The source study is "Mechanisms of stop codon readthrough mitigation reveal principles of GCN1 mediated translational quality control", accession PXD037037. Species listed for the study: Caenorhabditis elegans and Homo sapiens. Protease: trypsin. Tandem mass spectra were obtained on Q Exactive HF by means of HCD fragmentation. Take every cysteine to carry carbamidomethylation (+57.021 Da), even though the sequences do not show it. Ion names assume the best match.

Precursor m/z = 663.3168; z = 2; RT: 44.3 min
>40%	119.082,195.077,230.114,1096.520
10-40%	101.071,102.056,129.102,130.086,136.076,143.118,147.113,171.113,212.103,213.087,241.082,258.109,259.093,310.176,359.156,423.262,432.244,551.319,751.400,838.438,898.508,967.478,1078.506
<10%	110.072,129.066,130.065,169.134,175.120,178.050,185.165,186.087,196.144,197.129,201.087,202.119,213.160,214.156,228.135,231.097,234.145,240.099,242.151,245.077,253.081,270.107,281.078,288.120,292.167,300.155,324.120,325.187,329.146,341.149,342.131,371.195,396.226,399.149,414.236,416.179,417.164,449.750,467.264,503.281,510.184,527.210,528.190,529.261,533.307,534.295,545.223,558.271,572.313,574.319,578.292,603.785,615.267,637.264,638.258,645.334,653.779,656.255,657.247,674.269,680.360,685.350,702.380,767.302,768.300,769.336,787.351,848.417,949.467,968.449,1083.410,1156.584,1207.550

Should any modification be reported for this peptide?
No modification to report.

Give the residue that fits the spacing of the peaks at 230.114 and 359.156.
The interval measures 129.042 and matches glutamate (E), residue mass 129.043.

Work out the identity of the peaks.
- 147.11: y_1 +K
- 310.18: y_2 +Y
- 423.26: y_3 +L
- 551.32: y_4 +Q
- 680.36: y_5 +E
- 751.40: y_6 +A
- 838.44: y_7 +S
- 967.48: y_8 +E
- 1096.52: y_9 +E
- 230.11: b_2 +TQ
- 359.16: b_3 +E
- 129.10: y_1-H2O
- 130.09: y_1-NH3
- 292.17: y_2-H2O
- 533.31: y_4-H2O
- 534.30: y_4-NH3
- 949.47: y_8-H2O
- 1078.51: y_9-H2O
- 1207.55: y_10-NH3
- 603.79: y_10-H2O++
- 212.10: b_2-H2O
- 213.09: b_2-NH3
- 341.15: b_3-H2O
- 342.13: b_3-NH3
- 202.12: a_2
- 270.11: internal-ESA-H2O
- 288.12: internal-ESA
- 329.15: internal-AEQ
- 371.20: internal-EQL
- 416.18: internal-SAEQ
- 417.16: internal-EESA
- 101.07: immonium Q
- 102.06: immonium E
- 136.08: immonium Y

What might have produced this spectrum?
TQEESAEQLYK
Match probability: 99%
Apparently also in the isolation window: AVEEPVQAAPTSK, charge 2, m/z 663.85; its peaks: b_2 171.11, y_2 234.15, b_3 300.16, y_4 432.24, y_5 503.28, y_6 574.32, y_7 702.38, y_11 1156.58